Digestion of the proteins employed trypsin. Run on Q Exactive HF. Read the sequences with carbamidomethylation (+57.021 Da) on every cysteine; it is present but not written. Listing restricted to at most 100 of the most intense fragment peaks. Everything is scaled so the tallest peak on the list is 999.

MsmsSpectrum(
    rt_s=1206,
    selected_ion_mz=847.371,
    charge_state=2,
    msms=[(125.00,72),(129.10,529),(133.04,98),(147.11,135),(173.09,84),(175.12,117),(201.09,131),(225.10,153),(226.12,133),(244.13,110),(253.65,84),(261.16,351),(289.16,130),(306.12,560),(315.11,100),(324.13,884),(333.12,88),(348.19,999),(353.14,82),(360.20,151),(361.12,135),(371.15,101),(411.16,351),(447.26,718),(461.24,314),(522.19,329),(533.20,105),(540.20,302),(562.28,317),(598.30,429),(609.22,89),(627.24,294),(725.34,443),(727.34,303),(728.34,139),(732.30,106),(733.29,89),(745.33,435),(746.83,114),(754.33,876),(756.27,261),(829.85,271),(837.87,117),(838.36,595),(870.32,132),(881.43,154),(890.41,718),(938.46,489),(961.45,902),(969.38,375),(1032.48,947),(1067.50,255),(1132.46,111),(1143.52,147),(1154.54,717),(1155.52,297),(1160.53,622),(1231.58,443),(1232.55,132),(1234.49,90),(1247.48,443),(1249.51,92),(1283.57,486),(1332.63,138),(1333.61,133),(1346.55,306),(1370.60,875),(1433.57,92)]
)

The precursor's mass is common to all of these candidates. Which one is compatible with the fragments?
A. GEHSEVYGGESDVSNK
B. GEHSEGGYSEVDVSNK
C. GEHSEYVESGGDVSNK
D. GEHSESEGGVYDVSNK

Answer: D (GEHSESEGGVYDVSNK). Looking at matched b and y ions, we get 16 for A, 16 for B, 16 for C and 24 for D.

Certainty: 99%
Peak labels:
- 147.11: y1
- 261.16: y2
- 348.19: y3
- 447.26: y4
- 562.28: y5
- 725.34: y6
- 881.43: y8
- 938.46: y9
- 1067.50: y10
- 1154.54: y11
- 1283.57: y12
- 1370.60: y13
- 754.33: y14++
- 324.13: b3
- 411.16: b4
- 540.20: b5
- 627.24: b6
- 756.27: b7
- 870.32: b9
- 969.38: b10
- 1132.46: b11
- 1247.48: b12
- 1346.55: b13
- 1433.57: b14
- 129.10: y1-H2O
- 244.13: y2-NH3
- 745.33: y14-H2O++
- 306.12: b3-H2O
- 522.19: b5-H2O
- 609.22: b6-H2O
- 838.36: parent-H2O++
- 225.10: int HS